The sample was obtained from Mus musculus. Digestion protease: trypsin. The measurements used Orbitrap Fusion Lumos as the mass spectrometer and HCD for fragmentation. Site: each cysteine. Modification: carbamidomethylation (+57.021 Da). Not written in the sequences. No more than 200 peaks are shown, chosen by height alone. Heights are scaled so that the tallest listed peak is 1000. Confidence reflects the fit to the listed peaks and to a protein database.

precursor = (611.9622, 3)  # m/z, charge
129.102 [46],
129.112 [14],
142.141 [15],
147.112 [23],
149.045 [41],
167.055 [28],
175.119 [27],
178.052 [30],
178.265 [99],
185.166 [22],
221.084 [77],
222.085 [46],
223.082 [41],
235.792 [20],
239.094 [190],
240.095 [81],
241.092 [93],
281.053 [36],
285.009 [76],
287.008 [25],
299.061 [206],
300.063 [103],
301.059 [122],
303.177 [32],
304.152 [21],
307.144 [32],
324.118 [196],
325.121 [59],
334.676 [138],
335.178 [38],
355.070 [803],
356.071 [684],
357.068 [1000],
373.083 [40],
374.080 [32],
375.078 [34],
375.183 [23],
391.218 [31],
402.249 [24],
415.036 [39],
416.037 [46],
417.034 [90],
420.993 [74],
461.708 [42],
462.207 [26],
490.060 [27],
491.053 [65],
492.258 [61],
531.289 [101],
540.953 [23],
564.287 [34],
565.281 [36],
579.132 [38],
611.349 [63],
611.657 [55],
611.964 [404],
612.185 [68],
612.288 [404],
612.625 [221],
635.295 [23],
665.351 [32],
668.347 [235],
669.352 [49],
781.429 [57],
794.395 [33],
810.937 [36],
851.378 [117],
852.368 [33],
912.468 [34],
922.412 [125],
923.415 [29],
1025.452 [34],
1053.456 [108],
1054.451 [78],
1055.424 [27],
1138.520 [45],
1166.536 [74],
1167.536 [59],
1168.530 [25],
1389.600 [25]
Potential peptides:
  SRMPYTDAMIHEVQR (0.99)
Elemental formula: C77H124N24O24S2; Calculated mass: 1832.8662 Da; Error: -0.8 ppm; Backbone bonds with an ion: 10 of 14; Neutral mass: 1832.865 Da; Order not shown by the fragments: S1-M3, P4-Y5, T6-D7
Peak annotations: {"175.12": "y1", "303.18": "y2", "402.25": "y3", "531.29": "y4", "668.35": "y5", "334.68": "y5++", "781.43": "y6", "391.22": "y6++", "912.47": "y7", "492.26": "y8++", "375.18": "b3", "635.30": "b5", "851.38": "b7", "922.41": "b8", "461.71": "b8++", "1053.46": "b9", "1166.54": "b10", "1025.45": "a9", "611.96": "parent+++", "129.11": "R immonium", "335.18": "y5++ iso1", "462.21": "b8++ iso1", "669.35": "y5 iso1", "923.42": "b8 iso1", "1054.45": "b9 iso1", "1167.54": "b10 iso1", "1168.53": "b10 iso2"}